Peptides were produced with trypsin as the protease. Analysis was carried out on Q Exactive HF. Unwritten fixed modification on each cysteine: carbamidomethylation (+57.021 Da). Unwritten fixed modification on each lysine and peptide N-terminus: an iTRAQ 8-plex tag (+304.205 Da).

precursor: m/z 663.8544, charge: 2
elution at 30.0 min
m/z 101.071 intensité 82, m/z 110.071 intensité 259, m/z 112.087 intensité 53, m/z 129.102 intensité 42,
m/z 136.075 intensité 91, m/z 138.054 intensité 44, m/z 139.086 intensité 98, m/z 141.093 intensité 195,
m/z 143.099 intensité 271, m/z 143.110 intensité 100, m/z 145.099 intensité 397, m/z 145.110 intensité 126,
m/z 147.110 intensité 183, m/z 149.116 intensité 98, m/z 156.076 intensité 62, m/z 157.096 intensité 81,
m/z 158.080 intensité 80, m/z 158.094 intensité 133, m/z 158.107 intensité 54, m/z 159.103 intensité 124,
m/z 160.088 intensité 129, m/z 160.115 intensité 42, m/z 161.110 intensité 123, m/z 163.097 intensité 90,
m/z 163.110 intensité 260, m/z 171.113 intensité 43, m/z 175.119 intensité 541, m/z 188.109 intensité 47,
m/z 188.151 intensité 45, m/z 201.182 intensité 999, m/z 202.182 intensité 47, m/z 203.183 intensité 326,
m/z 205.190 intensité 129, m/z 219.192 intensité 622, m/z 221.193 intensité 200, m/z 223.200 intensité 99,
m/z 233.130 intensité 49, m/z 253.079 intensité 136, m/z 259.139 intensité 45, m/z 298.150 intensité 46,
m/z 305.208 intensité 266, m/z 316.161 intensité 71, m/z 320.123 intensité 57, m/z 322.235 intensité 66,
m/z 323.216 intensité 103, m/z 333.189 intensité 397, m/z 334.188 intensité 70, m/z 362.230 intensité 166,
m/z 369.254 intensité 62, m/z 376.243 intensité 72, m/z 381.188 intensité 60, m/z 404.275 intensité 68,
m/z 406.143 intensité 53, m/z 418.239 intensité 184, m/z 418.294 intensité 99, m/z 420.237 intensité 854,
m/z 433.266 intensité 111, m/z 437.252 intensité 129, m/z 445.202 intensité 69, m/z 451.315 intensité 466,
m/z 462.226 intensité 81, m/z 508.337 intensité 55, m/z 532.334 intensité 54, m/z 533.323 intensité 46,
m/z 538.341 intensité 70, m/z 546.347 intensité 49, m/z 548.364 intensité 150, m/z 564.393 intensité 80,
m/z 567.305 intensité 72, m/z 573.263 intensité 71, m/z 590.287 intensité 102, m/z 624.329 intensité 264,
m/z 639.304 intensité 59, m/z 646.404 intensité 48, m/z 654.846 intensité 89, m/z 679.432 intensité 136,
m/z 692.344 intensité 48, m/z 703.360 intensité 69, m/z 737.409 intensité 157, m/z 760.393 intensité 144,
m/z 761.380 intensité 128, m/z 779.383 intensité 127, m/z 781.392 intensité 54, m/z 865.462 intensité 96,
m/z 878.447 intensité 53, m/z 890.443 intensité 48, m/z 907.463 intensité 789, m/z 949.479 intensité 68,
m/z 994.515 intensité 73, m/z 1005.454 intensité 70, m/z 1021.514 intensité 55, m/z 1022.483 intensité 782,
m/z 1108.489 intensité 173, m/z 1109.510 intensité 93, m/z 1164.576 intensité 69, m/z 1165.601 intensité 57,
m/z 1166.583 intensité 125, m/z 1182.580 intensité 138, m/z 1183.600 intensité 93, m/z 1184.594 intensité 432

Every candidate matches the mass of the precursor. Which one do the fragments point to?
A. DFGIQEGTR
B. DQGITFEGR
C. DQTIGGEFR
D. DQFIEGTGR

Chosen: A (DFGIQEGTR). In terms of matched b and y ions, the counts are 13 for A, 3 for B, 3 for C and 5 for D.

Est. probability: 99%
Fragment assignments:
175.119	y1 +R
333.189	y3 +GT
462.226	y4 +E
590.287	y5 +Q
703.360	y6 +I
760.393	y7 +G
907.463	y8 +F
420.237	b1 +D
567.305	b2 +F
624.329	b3 +G
737.409	b4 +I
865.462	b5 +Q
994.515	b6 +E
158.094	y1-NH3
259.139	y2-NH3
316.161	y3-NH3
445.202	y4-NH3
573.263	y5-NH3
890.443	y8-NH3
654.846	parent-H2O²⁺
101.071	Imm-Q
112.087	Imm-R-NH3